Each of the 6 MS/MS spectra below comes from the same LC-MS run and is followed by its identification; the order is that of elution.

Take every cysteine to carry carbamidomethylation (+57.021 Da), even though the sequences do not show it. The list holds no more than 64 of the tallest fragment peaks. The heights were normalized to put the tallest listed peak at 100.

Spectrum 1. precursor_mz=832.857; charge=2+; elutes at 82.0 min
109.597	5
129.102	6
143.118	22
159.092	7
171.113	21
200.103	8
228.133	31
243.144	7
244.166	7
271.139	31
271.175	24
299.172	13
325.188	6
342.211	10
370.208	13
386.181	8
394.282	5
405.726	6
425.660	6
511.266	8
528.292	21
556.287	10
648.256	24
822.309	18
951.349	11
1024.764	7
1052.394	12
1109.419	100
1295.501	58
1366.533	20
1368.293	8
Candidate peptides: {"AVGAAWGTECEECPK": 0.99}
PTMs: only the fixed ones
Elemental formula: C69H105N19O25S2
Protein: Fibrillin-2 (FBN2, P35556)
Fragment matches:
mz,ion
244.166,y2
822.309,y6
951.349,y7
1052.394,y8
1109.419,y9
1295.501,y10
648.256,y10 2+
1366.533,y11
171.113,b2
228.133,b3
299.172,b4
370.208,b5
556.287,b6
129.102,y1-H2O
143.118,a2
271.175,a4
342.211,a5
528.292,a6
200.103,internal GAA
386.181,internal GAAW
159.092,W immonium

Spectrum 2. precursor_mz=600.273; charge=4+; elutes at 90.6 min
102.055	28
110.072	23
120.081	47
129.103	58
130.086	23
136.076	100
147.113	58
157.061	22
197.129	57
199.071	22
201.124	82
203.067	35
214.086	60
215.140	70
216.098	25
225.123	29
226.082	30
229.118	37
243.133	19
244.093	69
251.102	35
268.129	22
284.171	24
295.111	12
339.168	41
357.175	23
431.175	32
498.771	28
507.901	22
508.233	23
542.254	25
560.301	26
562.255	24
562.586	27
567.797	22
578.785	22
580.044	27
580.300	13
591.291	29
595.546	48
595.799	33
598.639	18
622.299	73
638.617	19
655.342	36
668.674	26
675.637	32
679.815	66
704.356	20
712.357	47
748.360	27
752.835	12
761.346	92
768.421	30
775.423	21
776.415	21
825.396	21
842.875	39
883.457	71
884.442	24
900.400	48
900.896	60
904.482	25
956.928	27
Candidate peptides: {"ELNELDYYDSHNVNTRCQK": 0.99}
PTMs: only the fixed ones
Elemental formula: C100H152N30O37S
Protein: Alpha-actinin-4 (ACTN4, O43707)
Fragment matches:
mz,ion
147.113,y1
578.785,y9 2+
622.299,y10 2+
679.815,y11 2+
761.346,y12 2+
507.901,y12 3+
842.875,y13 2+
562.255,y13 3+
900.400,y14 2+
956.928,y15 2+
243.133,b2
357.175,b3
129.103,y1-H2O
130.086,y1-NH3
752.835,y12-NH3 2+
225.123,b2-H2O
339.168,b3-H2O
102.055,a1
215.140,a2
110.072,H immonium
136.076,Y immonium
508.233,y12 3+ iso1
562.586,y13 3+ iso1
900.896,y14 2+ iso1

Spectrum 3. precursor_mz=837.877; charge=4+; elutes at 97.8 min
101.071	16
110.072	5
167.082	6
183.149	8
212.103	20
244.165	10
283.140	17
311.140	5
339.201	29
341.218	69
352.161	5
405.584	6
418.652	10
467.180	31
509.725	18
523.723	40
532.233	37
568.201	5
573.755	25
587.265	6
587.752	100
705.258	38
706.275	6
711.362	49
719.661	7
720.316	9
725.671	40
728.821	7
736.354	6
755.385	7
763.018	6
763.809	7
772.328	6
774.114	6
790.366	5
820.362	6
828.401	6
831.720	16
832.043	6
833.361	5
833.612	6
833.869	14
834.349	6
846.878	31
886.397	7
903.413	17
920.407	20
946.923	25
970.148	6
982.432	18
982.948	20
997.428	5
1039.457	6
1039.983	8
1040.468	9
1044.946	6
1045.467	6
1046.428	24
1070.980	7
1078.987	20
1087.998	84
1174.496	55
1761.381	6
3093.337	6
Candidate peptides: {"[Carbamyl]-SENHGHMPLQPNASLNEEEGTQGHPDGTPPK": 0.90}
PTMs: carbamylation on the N-terminus
Elemental formula: C138H210N44O52S
Protein: Pro-interleukin-16 (IL16, Q14005)
Fragment matches:
mz,ion
244.165,y2
341.218,y3
711.362,y7
846.878,y16 2+
903.413,y17 2+
946.923,y18 2+
982.432,y19 2+
1039.457,y20 2+
1087.998,y21 2+
725.671,y21 3+
568.201,b5
705.258,b6
418.652,b7 2+
467.180,b8 2+
1046.428,b9
523.723,b9 2+
1174.496,b10
587.752,b10 2+
728.821,b13 2+
772.328,b14 2+
834.349,b23 3+
1078.987,y21-H2O 2+
720.316,b13-NH3 2+
763.809,b14-NH3 2+
820.362,b15-NH3 2+
833.361,precursor-H2O 4+
833.612,precursor-NH3 4+
212.103,internal PN
283.140,internal PNA
339.201,internal PLQ
101.071,Q immonium
110.072,H immonium
833.869,precursor-NH3 4+ iso1

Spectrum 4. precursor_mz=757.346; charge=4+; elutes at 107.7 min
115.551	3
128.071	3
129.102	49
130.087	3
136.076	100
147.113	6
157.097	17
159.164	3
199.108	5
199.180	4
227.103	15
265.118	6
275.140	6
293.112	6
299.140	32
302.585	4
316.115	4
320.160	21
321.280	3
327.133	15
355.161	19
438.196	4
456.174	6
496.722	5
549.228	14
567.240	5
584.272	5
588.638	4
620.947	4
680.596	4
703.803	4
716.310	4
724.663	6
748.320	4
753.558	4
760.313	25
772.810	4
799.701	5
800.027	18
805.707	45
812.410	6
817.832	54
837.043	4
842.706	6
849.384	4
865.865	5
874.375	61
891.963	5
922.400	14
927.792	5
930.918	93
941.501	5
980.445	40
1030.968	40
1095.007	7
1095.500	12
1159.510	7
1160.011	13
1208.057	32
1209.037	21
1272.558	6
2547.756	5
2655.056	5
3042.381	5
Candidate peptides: {"GVYYEPEQTVLIDNCRQQCTCHAGK": 0.99}
PTMs: only the fixed ones
Elemental formula: C126H196N38O43S3
Protein: IgGFc-binding protein (FCGBP, Q9Y6R7)
Fragment matches:
mz,ion
147.113,y1
760.313,y12 2+
817.832,y13 2+
874.375,y14 2+
930.918,y15 2+
620.947,y15 3+
980.445,y16 2+
1030.968,y17 2+
1095.007,y18 2+
1159.510,y19 2+
1208.057,y20 2+
805.707,y20 3+
1272.558,y21 2+
157.097,b2
320.160,b3
130.087,y1-NH3
865.865,y14-NH3 2+
922.400,y15-NH3 2+
129.102,a2
199.108,internal EP-CO
227.103,internal EP
265.118,internal YE-CO
293.112,internal YE
299.140,internal YY-CO
327.133,internal YY
355.161,internal PEQ
456.174,internal YYE
136.076,Y immonium
1095.500,y18 2+ iso1
1160.011,y19 2+ iso1

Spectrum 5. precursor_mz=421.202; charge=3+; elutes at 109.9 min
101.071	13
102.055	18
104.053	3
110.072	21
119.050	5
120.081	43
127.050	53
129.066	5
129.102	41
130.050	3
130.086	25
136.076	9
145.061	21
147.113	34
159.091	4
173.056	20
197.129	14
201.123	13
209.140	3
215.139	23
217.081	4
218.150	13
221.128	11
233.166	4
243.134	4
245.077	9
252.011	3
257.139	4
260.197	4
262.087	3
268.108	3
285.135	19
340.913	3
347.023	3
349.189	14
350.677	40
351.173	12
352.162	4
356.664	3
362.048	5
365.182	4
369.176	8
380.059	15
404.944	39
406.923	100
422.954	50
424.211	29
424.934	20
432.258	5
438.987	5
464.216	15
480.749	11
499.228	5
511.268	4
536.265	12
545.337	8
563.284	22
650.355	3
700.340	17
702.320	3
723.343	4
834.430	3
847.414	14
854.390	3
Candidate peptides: {"GDEIFHVDMAK": 0.99}
PTMs: none
Elemental formula: C55H84N14O18S
Protein: HLA class II histocompatibility antigen, DR alpha chain (HLA-DRA, P01903)
Fragment matches:
mz,ion
147.113,y1
218.150,y2
349.189,y3
464.216,y4
563.284,y5
700.340,y6
350.677,y6 2+
847.414,y7
424.211,y7 2+
480.749,y8 2+
173.056,b2
129.102,y1-H2O
130.086,y1-NH3
201.123,y2-NH3
536.265,y9-H2O 2+
145.061,a2
352.162,internal HVD
499.228,internal FHVD
102.055,E immonium
104.053,M immonium
110.072,H immonium
120.081,F immonium

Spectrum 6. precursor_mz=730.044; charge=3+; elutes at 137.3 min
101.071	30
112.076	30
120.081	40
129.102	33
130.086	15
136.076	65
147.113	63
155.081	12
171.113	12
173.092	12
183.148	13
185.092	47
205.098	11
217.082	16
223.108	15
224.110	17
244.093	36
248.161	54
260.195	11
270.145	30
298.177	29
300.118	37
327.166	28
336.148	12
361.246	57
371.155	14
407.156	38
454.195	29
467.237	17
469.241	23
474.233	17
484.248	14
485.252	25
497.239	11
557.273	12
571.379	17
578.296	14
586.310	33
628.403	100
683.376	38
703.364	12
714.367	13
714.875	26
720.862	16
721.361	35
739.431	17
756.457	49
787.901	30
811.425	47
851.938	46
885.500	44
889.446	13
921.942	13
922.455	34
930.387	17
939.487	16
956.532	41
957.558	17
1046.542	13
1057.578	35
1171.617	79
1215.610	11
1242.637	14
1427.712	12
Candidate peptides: {"VSTPSAAFPSDATAEQGPILTK": 0.99}
PTMs: none
Elemental formula: C96H154N24O34
Protein: Interleukin enhancer-binding factor 3 (ILF3, Q12906)
Fragment matches:
mz,ion
147.113,y1
248.161,y2
361.246,y3
571.379,y5
628.403,y6
756.457,y7
885.500,y8
956.532,y9
1057.578,y10
1427.712,y14
714.367,y14 2+
787.901,y15 2+
129.102,y1-H2O
130.086,y1-NH3
739.431,y7-NH3
270.145,b3-H2O
300.118,internal PSD
327.166,internal PSAA
371.155,internal PSDA
474.233,internal PSAAF
101.071,Q immonium
120.081,F immonium

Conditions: The sample analysed here came from Homo sapiens. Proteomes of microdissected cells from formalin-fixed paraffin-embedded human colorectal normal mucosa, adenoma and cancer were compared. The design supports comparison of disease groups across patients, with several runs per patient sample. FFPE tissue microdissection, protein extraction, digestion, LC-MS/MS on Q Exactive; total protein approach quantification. Sample conditions: material: colorectal tissue, microdissected cells (FFPE); clinical group: normal mucosa. Fragmentation | HCD.